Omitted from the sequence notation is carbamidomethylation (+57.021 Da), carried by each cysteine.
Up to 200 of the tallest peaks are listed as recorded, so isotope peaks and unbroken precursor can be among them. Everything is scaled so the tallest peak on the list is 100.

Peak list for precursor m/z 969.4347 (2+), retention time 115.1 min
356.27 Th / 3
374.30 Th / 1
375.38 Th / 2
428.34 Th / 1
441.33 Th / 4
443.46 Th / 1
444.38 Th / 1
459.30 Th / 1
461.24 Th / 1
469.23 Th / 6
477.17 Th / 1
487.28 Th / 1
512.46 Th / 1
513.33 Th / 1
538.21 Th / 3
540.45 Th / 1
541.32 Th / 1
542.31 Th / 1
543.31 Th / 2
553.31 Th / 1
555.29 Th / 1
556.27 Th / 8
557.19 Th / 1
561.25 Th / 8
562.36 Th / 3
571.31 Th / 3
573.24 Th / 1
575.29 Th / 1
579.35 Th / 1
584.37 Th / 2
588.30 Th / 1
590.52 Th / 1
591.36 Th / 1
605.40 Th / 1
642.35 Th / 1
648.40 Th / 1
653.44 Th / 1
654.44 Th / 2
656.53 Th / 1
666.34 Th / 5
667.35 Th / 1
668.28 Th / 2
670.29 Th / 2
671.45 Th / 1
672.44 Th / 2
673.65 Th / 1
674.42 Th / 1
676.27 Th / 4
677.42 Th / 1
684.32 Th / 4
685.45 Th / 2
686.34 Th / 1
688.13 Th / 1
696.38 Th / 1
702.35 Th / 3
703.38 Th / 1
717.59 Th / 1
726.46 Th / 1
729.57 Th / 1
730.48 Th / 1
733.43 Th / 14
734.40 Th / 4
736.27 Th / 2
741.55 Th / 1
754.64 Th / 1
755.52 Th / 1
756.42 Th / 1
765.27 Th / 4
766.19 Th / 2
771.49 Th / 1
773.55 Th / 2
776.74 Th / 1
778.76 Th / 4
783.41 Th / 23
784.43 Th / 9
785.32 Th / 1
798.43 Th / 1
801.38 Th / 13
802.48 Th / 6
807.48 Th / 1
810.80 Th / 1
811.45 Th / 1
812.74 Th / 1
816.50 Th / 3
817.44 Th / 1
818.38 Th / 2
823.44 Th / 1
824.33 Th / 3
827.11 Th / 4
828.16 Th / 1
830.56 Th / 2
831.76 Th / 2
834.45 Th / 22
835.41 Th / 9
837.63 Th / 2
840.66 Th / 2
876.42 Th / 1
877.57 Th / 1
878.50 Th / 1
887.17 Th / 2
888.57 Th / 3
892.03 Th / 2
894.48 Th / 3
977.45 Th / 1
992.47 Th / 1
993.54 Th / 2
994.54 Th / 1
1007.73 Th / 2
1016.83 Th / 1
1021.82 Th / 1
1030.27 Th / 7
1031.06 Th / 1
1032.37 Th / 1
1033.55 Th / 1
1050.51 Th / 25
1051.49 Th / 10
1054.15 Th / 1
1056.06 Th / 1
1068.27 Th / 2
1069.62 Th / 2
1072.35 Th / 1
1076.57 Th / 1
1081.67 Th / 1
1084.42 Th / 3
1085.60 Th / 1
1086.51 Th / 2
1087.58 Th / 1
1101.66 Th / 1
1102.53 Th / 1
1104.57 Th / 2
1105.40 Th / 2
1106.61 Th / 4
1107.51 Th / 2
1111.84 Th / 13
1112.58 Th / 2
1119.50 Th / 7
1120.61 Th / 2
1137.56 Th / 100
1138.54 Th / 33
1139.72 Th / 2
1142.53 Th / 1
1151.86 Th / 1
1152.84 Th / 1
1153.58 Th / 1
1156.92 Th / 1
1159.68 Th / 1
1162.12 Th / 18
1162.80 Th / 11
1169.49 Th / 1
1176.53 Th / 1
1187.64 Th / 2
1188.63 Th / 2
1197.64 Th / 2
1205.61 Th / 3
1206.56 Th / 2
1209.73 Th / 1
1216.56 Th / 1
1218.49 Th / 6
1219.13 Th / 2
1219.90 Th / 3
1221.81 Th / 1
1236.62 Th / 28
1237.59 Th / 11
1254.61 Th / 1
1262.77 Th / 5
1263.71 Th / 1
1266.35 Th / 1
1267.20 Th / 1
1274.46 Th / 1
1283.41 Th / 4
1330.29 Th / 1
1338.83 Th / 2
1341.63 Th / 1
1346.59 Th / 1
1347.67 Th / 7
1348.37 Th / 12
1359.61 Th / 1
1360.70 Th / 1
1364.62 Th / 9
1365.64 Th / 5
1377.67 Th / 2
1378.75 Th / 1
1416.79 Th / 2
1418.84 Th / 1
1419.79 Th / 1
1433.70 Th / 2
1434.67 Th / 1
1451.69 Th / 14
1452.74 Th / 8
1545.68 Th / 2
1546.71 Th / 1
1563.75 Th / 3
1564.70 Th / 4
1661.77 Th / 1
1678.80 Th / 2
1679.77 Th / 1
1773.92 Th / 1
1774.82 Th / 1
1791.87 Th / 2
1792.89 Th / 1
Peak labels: b3-H2O 356.27, b4-H2O 469.23, b5-H2O 556.27, b5-H2O isotope 557.19, y4 561.25, y4 isotope 562.36, y5 676.27, y5 isotope 677.42, b6-H2O 684.32, b6-H2O isotope 685.45, b6 702.35, b6 isotope 703.38, y6 733.43, y6 isotope 734.40, b7-H2O 783.41, b7 801.38, b7 isotope 802.48, y7-H2O 816.50, y7 834.45, y7 isotope 835.41, y15(2+) 840.66, b8 888.57, y9 1050.51, y9 isotope 1051.49, b10-H2O 1086.51, b10-H2O isotope 1087.58, b10 1104.57, b10 isotope 1105.40, y10-H2O 1119.50, y10-H2O isotope 1120.61, y10 1137.56, y10 isotope 1138.54, b11 1205.61, b11 isotope 1206.56, y11 1236.62, y11 isotope 1237.59, y12-NH3 1347.67, y12 1364.62, y12 isotope 1365.64, y13 1451.69, y13 isotope 1452.74, b14 1563.75, y14 1564.70
Call: EEDLSQVSSETGDWDLK 0.99
Mods: none | Elemental formula: C81H124N20O35 | Monoisotopic mass: 1936.8538 Da | Precursor error: +0.5 ppm | Matched intensity: 58% | Bonds covered: 12 of 16 | Taxon: Bdellovibrio bacteriovorus | Order not fixed by the main ion series: S9-E10, D15-K17

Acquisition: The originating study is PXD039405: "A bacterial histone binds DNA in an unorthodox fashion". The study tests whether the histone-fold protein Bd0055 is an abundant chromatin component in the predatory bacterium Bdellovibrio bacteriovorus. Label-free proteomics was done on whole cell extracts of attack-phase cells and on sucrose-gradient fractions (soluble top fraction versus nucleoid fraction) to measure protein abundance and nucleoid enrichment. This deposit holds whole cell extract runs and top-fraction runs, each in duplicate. Experimental condition: organism: Bdellovibrio bacteriovorus; material: cells; extract: sucrose gradient top fraction (soluble cytosolic proteins); method: LTQ Orbitrap Velos, CID, 120 min stepped gradient. Proteins were subjected to digestion with trypsin. These are CID spectra. Fragments were measured at unit resolution, so match them within 0.5 m/z.